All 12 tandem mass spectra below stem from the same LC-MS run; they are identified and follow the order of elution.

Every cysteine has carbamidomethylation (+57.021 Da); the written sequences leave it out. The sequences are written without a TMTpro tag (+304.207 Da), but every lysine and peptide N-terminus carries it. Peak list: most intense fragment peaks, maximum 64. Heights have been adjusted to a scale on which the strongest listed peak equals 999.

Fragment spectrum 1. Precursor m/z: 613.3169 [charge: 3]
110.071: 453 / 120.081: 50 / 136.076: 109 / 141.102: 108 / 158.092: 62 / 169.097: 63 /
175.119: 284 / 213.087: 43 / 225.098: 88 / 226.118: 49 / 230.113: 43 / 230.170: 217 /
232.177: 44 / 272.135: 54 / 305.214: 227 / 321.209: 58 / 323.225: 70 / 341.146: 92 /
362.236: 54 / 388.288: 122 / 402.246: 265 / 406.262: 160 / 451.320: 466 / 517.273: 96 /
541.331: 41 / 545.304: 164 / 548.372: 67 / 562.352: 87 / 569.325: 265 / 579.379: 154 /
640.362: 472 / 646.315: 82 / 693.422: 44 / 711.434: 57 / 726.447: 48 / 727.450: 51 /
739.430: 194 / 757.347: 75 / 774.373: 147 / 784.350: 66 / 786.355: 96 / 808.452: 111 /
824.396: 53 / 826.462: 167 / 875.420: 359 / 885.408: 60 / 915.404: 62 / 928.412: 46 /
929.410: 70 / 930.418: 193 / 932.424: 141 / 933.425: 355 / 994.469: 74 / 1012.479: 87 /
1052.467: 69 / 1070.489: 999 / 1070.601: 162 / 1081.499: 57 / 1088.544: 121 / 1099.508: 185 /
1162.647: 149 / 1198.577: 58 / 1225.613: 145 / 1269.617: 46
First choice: TYAVSHTQEDLNR 0.99
Monoisotopic mass: 1836.9291 Da
Organism: Mus musculus
Identified fragments:
* 110.071 = imm(H)
* 136.076 = imm(Y)
* 158.092 = y1-NH3
* 175.119 = y1
* 225.098 = internal SH
* 230.113 = internal TQ
* 272.135 = y2-NH3
* 305.214 = tag ion
* 402.246 = y3
* 406.262 = b1
* 517.273 = y4
* 541.331 = a2
* 569.325 = b2
* 640.362 = b3
* 646.315 = y5
* 711.434 = a4
* 739.430 = b4
* 757.347 = y6-NH3
* 774.373 = y6
* 808.452 = b5-H2O
* 826.462 = b5
* 875.420 = y7
* 994.469 = y8-H2O
* 1012.479 = y8
* 1081.499 = y9-H2O
* 1099.508 = y9
* 1198.577 = y10
* 1269.617 = y11

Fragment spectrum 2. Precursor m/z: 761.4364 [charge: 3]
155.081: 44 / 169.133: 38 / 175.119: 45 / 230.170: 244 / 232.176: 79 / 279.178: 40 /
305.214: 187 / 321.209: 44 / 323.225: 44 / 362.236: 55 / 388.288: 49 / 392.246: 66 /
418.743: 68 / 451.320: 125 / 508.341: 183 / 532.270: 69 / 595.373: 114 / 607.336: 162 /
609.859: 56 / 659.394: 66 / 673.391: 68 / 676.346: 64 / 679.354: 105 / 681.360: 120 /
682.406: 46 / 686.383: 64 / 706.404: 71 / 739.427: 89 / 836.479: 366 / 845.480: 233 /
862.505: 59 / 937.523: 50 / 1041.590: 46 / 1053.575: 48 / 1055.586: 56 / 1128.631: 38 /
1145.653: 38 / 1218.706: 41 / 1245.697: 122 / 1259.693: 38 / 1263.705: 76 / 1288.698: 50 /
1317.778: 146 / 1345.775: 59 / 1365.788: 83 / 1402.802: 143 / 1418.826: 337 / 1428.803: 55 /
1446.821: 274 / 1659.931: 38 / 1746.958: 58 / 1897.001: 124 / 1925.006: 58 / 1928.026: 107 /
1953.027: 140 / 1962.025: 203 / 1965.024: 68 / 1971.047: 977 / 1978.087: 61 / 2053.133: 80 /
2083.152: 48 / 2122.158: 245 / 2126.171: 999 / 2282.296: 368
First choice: SSQVRPVSTVTPGSSGK 0.99
Monoisotopic mass: 2281.2887 Da
Organism: Mus musculus
Identified fragments:
* 305.214 = tag ion
* 392.246 = b1
* 418.743 = y6++
* 451.320 = y1
* 508.341 = y2
* 595.373 = y3
* 607.336 = b3
* 673.391 = b10++
* 682.406 = y4
* 706.404 = b4
* 739.427 = y5
* 836.479 = y6
* 845.480 = b5-NH3
* 862.505 = b5
* 937.523 = y7
* 1128.631 = b8-NH3
* 1145.653 = b8
* 1317.778 = a10
* 1345.775 = b10
* 1418.826 = a11
* 1428.803 = b11-H2O
* 1446.821 = b11
* 2282.296 = p

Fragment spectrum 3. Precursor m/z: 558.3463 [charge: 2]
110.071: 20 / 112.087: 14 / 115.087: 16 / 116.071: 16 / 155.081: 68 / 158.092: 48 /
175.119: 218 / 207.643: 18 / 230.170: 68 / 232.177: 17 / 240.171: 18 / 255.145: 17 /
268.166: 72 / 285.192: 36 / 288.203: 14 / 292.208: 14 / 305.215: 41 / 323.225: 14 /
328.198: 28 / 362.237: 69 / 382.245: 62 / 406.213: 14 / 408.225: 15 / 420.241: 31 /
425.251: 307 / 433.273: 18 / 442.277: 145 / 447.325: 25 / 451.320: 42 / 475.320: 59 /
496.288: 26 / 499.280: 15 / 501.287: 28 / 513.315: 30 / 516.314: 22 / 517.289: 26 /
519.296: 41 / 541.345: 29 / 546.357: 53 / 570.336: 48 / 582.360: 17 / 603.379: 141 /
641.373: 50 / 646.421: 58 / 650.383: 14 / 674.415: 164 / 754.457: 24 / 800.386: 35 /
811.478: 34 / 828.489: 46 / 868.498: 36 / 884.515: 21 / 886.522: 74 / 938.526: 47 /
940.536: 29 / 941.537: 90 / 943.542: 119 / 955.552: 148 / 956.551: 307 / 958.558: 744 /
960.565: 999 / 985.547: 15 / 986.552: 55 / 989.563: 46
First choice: GLAGAPGLR 0.99
Monoisotopic mass: 1114.6783 Da
Organism: Mus musculus
Identified fragments:
* 112.087 = imm(R-NH3)
* 158.092 = y1-NH3
* 175.119 = y1
* 268.166 = internal PGL
* 288.203 = y2
* 305.215 = tag ion
* 328.198 = y3-NH3
* 362.237 = b1
* 425.251 = y4-NH3
* 442.277 = y4
* 447.325 = a2
* 475.320 = b2
* 496.288 = y5-NH3
* 513.315 = y5
* 546.357 = b3
* 570.336 = y6
* 603.379 = b4
* 641.373 = y7
* 646.421 = a5
* 674.415 = b5
* 754.457 = y8
* 828.489 = b7

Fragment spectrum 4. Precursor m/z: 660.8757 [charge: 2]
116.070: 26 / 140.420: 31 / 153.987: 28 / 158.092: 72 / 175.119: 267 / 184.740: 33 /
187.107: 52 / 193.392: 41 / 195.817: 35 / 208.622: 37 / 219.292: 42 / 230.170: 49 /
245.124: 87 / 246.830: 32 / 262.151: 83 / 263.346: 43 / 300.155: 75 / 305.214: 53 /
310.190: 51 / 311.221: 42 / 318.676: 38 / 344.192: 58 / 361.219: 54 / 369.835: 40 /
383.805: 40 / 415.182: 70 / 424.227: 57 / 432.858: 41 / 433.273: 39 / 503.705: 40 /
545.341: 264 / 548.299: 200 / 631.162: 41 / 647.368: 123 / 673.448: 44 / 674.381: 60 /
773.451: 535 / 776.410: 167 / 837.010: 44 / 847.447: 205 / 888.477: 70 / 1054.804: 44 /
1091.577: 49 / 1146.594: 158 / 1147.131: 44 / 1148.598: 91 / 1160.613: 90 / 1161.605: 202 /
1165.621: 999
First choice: QDVEALVSR 0.99
Monoisotopic mass: 1319.7370 Da
Organism: Mus musculus
Identified fragments:
* 158.092 = y1-NH3
* 175.119 = y1
* 187.107 = internal VS
* 245.124 = y2-NH3
* 262.151 = y2
* 300.155 = internal VEA
* 305.214 = tag ion
* 344.192 = y3-NH3
* 361.219 = y3
* 415.182 = internal DVEA
* 433.273 = b1
* 545.341 = y5
* 548.299 = b2
* 647.368 = b3
* 674.381 = y6
* 773.451 = y7
* 776.410 = b4
* 847.447 = b5
* 888.477 = y8

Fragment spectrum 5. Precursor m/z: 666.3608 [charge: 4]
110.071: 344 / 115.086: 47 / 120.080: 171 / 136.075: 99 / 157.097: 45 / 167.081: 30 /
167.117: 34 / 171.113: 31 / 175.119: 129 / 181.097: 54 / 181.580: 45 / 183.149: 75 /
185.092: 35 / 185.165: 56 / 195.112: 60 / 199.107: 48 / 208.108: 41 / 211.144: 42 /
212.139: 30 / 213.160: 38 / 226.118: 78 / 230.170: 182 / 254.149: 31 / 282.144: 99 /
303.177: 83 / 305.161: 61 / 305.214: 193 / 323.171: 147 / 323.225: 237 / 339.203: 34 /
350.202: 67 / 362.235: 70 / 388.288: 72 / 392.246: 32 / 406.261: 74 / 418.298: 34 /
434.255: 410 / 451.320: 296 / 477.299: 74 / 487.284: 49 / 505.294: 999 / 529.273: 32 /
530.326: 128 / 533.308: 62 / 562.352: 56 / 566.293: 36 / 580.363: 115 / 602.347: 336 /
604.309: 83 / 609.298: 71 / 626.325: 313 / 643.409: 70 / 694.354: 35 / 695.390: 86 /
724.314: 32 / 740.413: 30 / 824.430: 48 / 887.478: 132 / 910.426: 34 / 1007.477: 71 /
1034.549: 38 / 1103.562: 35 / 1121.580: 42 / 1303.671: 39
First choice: EAPPPLQPPQPPSPTEDEK 0.90
Monoisotopic mass: 2661.4147 Da
Organism: Mus musculus
Identified fragments:
* 282.144 = internal PPS
* 305.214 = tag ion
* 323.171 = internal QPP
* 339.203 = internal PLQ
* 406.261 = a1
* 434.255 = b1
* 451.320 = y1
* 477.299 = a2
* 487.284 = b2-H2O
* 505.294 = b2
* 533.308 = internal PPPLQ
* 562.352 = y2-H2O
* 580.363 = y2
* 602.347 = b3
* 604.309 = internal PPQPPS
* 695.390 = y3
* 824.430 = y4
* 1303.671 = y9

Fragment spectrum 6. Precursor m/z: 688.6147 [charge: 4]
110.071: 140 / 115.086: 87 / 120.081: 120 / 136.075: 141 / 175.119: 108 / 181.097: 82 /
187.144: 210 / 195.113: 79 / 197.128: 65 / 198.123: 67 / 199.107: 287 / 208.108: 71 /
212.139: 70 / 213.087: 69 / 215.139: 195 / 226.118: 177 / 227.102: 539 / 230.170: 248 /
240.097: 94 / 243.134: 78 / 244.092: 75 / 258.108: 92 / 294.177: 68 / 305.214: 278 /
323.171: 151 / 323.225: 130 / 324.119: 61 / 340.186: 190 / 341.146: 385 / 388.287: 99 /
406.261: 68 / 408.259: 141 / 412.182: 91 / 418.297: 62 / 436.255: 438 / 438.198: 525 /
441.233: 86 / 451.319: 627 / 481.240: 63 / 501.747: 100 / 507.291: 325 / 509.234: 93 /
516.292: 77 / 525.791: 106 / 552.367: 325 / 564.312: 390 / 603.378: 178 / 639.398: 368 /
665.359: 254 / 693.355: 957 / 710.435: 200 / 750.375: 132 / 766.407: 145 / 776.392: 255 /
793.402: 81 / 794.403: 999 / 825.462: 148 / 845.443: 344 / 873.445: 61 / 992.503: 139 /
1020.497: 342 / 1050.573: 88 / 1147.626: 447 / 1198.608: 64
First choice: MAGETPELTLEQPPQDASTK 0.99
Monoisotopic mass: 2750.4294 Da
Identified fragments:
* 181.097 = internal TP-H2O
* 187.144 = internal LT-CO
* 195.113 = internal PP
* 197.128 = internal LT-H2O
* 198.123 = internal QP-CO
* 199.107 = internal TP
* 215.139 = internal LT
* 226.118 = internal QP
* 227.102 = internal PE
* 240.097 = internal EQ-H2O
* 243.134 = internal EL
* 244.092 = internal QD
* 258.108 = internal EQ
* 305.214 = tag ion
* 323.171 = internal QPP
* 340.186 = internal PEL
* 341.146 = internal PQD
* 408.259 = a1
* 412.182 = internal PQDA
* 436.255 = b1
* 438.198 = internal PPQD
* 441.233 = internal TPEL
* 451.319 = y1
* 507.291 = b2
* 509.234 = internal PPQDA
* 525.791 = y7++
* 552.367 = y2
* 564.312 = b3
* 639.398 = y3
* 665.359 = a4
* 693.355 = b4
* 710.435 = y4
* 766.407 = a5
* 776.392 = b5-H2O
* 794.403 = b5
* 825.462 = y5
* 873.445 = b6-H2O
* 992.503 = a7
* 1020.497 = b7
* 1050.573 = y7
* 1147.626 = y8

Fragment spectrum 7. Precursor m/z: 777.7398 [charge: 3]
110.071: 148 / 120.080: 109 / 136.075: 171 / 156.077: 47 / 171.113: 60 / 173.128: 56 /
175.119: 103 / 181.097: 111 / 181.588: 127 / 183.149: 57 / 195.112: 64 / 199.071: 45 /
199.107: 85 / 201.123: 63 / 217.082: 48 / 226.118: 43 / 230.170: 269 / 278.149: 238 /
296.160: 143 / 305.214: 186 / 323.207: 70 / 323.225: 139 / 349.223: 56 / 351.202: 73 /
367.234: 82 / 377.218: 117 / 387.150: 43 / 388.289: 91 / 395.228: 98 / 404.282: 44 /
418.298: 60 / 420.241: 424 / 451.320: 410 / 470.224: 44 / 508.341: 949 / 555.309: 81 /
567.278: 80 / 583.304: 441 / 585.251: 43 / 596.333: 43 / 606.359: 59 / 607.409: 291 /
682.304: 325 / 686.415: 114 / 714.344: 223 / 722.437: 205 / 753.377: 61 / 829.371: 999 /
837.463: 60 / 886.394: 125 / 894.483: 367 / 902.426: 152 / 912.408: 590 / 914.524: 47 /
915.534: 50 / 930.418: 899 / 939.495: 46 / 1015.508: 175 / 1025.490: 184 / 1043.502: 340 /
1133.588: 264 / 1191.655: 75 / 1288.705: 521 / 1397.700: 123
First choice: DYMDTLPPTVGDDVGK 0.99
Monoisotopic mass: 2330.1961 Da
Organism: Mus musculus
Identified fragments:
* 136.075 = imm(Y)
* 171.113 = internal PT-CO
* 173.128 = internal TV-CO
* 181.097 = internal PT-H2O
* 195.112 = internal PP
* 199.071 = internal DT-H2O
* 199.107 = internal PT
* 201.123 = internal TV
* 217.082 = internal DT
* 278.149 = internal PPT-H2O
* 296.160 = internal PPT
* 305.214 = tag ion
* 387.150 = internal VGDD
* 395.228 = internal PPTV
* 420.241 = b1
* 451.320 = y1
* 470.224 = internal PTVGD
* 508.341 = y2
* 555.309 = a2
* 567.278 = internal PPTVGD
* 583.304 = b2
* 585.251 = internal PTVGDD
* 596.333 = y9++
* 607.409 = y3
* 714.344 = b3
* 722.437 = y4
* 829.371 = b4
* 837.463 = y5
* 894.483 = y6
* 902.426 = a5
* 912.408 = b5-H2O
* 930.418 = b5
* 1015.508 = a6
* 1025.490 = b6-H2O
* 1043.502 = b6
* 1191.655 = y9
* 1288.705 = y10

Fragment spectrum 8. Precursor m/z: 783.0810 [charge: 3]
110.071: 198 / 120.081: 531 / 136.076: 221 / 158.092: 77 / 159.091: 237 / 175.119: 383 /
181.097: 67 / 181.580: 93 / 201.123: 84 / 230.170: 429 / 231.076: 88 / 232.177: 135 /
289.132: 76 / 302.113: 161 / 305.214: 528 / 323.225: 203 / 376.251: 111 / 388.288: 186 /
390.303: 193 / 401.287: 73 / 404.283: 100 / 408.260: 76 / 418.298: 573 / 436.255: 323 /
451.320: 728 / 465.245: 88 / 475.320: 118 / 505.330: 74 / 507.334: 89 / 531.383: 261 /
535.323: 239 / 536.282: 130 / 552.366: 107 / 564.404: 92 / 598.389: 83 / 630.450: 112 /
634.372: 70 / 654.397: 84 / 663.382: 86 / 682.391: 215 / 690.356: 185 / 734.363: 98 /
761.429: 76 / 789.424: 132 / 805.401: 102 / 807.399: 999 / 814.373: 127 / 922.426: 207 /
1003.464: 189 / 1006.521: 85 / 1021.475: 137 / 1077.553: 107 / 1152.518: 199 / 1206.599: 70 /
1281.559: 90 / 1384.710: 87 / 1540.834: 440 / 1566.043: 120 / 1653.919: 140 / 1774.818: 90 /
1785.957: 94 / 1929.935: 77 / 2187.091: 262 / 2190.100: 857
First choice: LSEKETEDLMAWMR 0.99
Monoisotopic mass: 2346.2209 Da
Organism: Mus musculus
Identified fragments:
* 158.092 = y1-NH3
* 159.091 = imm(W)
* 175.119 = y1
* 289.132 = y2-NH3
* 305.214 = tag ion
* 390.303 = a1
* 418.298 = b1
* 505.330 = b2
* 634.372 = b3
* 807.399 = y6
* 922.426 = y7
* 1152.518 = y9
* 1281.559 = y10
* 1540.834 = b8
* 1653.919 = b9
* 1929.935 = y13
Likely interfering peptide: CAPGVVGPTEADIDFDIIR/3 at m/z 783.74, with y3 401.287, b2 536.282, y5 663.382, b4 690.356, b5 789.424, y8 1006.521, y9 1077.553, y10 1206.599

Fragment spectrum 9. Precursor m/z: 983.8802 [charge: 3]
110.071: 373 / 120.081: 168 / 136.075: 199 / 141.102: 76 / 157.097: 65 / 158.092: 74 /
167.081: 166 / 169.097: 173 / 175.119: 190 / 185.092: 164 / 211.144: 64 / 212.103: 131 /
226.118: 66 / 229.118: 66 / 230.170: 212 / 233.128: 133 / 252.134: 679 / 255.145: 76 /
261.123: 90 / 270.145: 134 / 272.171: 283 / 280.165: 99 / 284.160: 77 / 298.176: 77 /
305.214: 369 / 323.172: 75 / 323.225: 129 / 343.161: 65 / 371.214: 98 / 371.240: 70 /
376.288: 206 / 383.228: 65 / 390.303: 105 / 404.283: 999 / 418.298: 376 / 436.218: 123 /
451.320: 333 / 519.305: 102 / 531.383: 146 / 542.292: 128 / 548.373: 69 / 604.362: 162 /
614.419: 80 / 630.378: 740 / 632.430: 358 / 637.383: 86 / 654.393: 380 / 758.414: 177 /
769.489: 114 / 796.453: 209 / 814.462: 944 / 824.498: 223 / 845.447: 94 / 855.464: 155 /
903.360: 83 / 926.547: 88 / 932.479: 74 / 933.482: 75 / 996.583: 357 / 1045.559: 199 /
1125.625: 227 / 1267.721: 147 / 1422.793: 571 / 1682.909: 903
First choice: VPEPSPATALPYPSLEATGLPSVVPR 0.90
Monoisotopic mass: 2948.6184 Da
Organism: Mus musculus
Identified fragments:
* 136.075 = imm(Y)
* 141.102 = internal PA-CO
* 157.097 = internal PS-CO
* 158.092 = y1-NH3
* 167.081 = internal PS-H2O
* 169.097 = internal PA
* 175.119 = y1
* 185.092 = internal PS
* 211.144 = internal LP
* 233.128 = internal PY-CO
* 252.134 = internal PAT-H2O
* 255.145 = y2-NH3
* 261.123 = internal PY
* 270.145 = internal PAT
* 272.171 = y2
* 280.165 = internal PSL-H2O
* 284.160 = internal PSV
* 298.176 = internal PSL
* 305.214 = tag ion
* 371.240 = y3
* 376.288 = a1
* 383.228 = internal TALP
* 404.283 = b1
* 630.378 = b3
* 654.393 = y6
* 796.453 = b5-H2O
* 814.462 = b5
* 824.498 = y8
* 996.583 = y10
* 1125.625 = y11
* 1267.721 = b10
* 1422.793 = y14
* 1682.909 = y16

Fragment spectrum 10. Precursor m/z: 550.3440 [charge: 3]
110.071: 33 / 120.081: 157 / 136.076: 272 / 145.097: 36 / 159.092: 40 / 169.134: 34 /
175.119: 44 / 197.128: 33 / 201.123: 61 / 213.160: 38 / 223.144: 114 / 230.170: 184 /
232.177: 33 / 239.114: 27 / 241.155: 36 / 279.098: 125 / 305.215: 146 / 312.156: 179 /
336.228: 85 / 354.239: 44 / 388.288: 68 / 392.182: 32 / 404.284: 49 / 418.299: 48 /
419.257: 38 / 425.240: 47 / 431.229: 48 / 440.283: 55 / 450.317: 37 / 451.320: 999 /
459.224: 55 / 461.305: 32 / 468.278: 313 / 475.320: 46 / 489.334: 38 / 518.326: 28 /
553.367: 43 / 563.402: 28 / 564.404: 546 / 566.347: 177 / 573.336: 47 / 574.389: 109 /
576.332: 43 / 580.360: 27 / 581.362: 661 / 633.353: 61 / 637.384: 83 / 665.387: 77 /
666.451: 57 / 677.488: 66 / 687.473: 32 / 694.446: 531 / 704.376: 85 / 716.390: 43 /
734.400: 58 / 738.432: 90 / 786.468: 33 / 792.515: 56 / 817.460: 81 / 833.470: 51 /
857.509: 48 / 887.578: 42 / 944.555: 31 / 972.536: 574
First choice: YLIYDIIK 0.99
Monoisotopic mass: 1648.0097 Da
Organism: Mus musculus
Identified fragments:
* 136.076 = imm(Y)
* 279.098 = internal YD
* 305.215 = tag ion
* 392.182 = internal IYD
* 440.283 = a1
* 451.320 = y1
* 468.278 = b1
* 553.367 = a2
* 564.404 = y2
* 581.362 = b2
* 666.451 = a3
* 677.488 = y3
* 694.446 = b3
* 792.515 = y4
* 857.509 = b4
* 972.536 = b5

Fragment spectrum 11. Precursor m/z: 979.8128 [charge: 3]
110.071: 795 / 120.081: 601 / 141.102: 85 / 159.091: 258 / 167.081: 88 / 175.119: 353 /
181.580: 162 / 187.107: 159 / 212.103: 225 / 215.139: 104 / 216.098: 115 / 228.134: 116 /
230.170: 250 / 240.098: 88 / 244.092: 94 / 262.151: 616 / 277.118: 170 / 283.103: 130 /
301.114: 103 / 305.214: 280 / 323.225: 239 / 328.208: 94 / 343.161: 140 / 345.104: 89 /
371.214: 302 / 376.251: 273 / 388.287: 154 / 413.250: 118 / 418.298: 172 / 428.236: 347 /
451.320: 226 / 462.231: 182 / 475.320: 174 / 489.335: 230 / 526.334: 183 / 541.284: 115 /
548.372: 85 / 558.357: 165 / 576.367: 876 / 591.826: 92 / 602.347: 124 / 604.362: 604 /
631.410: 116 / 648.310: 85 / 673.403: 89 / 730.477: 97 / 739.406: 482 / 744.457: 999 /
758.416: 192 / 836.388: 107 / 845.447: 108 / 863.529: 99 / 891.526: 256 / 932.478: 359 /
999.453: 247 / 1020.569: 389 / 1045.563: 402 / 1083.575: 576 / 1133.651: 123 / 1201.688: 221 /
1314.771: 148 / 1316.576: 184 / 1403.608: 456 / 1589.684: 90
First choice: ALSPAFELSQWSSTEYSTWAESR 0.99
Monoisotopic mass: 2936.4153 Da
Organism: Mus musculus
Identified fragments:
* 120.081 = imm(F)
* 159.091 = imm(W)
* 175.119 = y1
* 216.098 = internal SQ
* 262.151 = y2
* 277.118 = internal FE
* 305.214 = tag ion
* 376.251 = b1
* 462.231 = y4
* 489.335 = b2
* 548.372 = a3
* 558.357 = b3-H2O
* 576.367 = b3
* 648.310 = y5
* 744.457 = b5
* 836.388 = y7
* 863.529 = a6
* 891.526 = b6
* 999.453 = y8
* 1020.569 = b7
* 1133.651 = b8
* 1316.576 = y11
* 1403.608 = y12
* 1589.684 = y13

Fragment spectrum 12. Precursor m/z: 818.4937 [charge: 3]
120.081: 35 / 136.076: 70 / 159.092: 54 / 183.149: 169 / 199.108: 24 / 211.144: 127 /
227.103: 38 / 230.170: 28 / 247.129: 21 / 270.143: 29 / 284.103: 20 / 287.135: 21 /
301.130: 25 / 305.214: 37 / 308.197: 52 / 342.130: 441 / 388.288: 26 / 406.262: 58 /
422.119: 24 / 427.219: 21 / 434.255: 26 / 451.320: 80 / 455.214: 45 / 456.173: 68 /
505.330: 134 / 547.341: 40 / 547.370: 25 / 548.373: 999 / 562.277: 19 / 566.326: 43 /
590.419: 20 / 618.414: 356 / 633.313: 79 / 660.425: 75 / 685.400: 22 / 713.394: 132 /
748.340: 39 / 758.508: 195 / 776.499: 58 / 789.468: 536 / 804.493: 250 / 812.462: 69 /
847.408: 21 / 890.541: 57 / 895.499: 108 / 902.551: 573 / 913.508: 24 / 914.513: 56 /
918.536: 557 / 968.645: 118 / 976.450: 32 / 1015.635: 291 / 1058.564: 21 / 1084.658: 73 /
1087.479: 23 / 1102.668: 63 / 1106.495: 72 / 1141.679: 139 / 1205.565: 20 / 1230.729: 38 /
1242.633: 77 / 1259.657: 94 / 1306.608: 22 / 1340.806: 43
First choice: TVLWNPEDLIPLPIPK 0.99
Monoisotopic mass: 2452.4591 Da
Organism: Mus musculus
Identified fragments:
* 159.092 = imm(W)
* 183.149 = internal IP-CO
* 199.108 = internal PE-CO
* 211.144 = internal IP
* 227.103 = internal PE
* 301.130 = internal WN
* 305.214 = tag ion
* 308.197 = internal PLP
* 342.130 = internal PED
* 406.262 = b1
* 451.320 = y1
* 455.214 = internal PEDL
* 456.173 = internal NPED
* 505.330 = b2
* 548.373 = y2
* 590.419 = a3
* 618.414 = b3
* 758.508 = y4
* 776.499 = a4
* 804.493 = b4
* 890.541 = a5
* 918.536 = b5
* 968.645 = y6
* 1242.633 = b8-NH3
* 1259.657 = b8

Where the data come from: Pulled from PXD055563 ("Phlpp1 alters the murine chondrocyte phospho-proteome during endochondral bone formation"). The sample derives from Mus musculus. Enzymatic digestion was performed using trypsin. Instrument | Orbitrap Fusion Lumos.